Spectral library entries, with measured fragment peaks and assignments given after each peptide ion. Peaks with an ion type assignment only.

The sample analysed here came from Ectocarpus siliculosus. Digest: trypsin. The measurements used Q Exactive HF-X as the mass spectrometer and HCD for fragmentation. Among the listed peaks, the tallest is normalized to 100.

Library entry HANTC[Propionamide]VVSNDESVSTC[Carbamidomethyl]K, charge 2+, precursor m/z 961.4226
133.043 4 imm C(cam)
147.112 5 y1
181.108 30 a2
209.103 100 b2
305.136 26 b3-H2O
307.143 38 y2
323.146 18 b3
406.183 11 b4-H2O
408.191 20 y3
424.194 16 b4
477.212 5 y4-H2O
495.223 59 y4
570.243 5 a5
580.230 6 b5-H2O
594.295 9 y5
598.236 16 b5
669.311 7 a6
681.324 19 y6
697.308 32 b6
768.376 5 a7
778.362 4 b7-H2O
779.348 4 b7-NH3
796.375 41 b7
810.365 17 y7
865.396 5 b8-H2O
883.412 8 b8
925.391 10 y8
952.421 32 precursor-H2O 2+
952.914 56 precursor-NH3 2+
997.443 6 b9
1039.430 12 y9
1112.477 9 b10
1126.467 53 y10
1225.535 42 y11
1241.532 10 b11
1311.533 6 b12-NH3
1324.599 17 y12
1328.541 11 b12
1427.615 12 b13
1498.649 19 y13
1514.643 5 b14
1599.692 15 y14
1696.703 4 y15-NH3
1697.697 6 y15-NH3 13C
1713.741 33 y15
1784.789 8 y16
Estimated probability: 90%

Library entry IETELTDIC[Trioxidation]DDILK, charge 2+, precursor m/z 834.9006
129.102 32 y1-H2O
130.086 23 y1-NH3
147.113 53 y1
199.181 8 internal IL-CO
201.123 11 internal DI-CO
203.103 10 internal ET-CO
213.087 15 internal ET-H2O
215.139 57 a2
227.176 9 internal IL
229.119 9 internal DI
231.098 39 internal ET
242.187 9 y2-H2O
243.134 85 b2
260.197 100 y2
326.174 20 b3-H2O
330.167 11 internal LTD
342.129 17 internal ETE-H2O
344.182 40 b3
360.141 17 internal ETE
373.280 44 y3
443.251 9 internal LTDI
445.230 12 a4
455.214 23 b4-H2O
473.224 30 b4
488.308 85 y4
495.138 17 internal DIC[Trioxidation]D
568.301 10 b5-H2O
586.310 8 b5
603.335 60 y5
754.329 68 y6
784.372 10 b7-H2O
867.412 13 y7
897.461 9 b8-H2O
1083.485 16 y9
Estimated probability: 90%

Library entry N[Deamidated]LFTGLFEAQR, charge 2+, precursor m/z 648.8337
101.072 4 imm Q
102.055 7 imm E
120.081 100 imm F
159.078 4 internal TG
171.113 4 internal GL
175.119 23 y1
201.124 57 a2
221.128 12 internal FT-CO
229.118 30 b2
233.166 9 internal LF-CO
249.124 11 internal FT
261.160 6 internal LF
303.175 4 y2
374.212 13 y3
376.189 5 b3
503.257 12 y4
526.272 5 y9-NH3 2+
763.418 11 y6
820.432 61 y7
921.479 49 y8
1068.551 15 y9
Estimated probability: 98%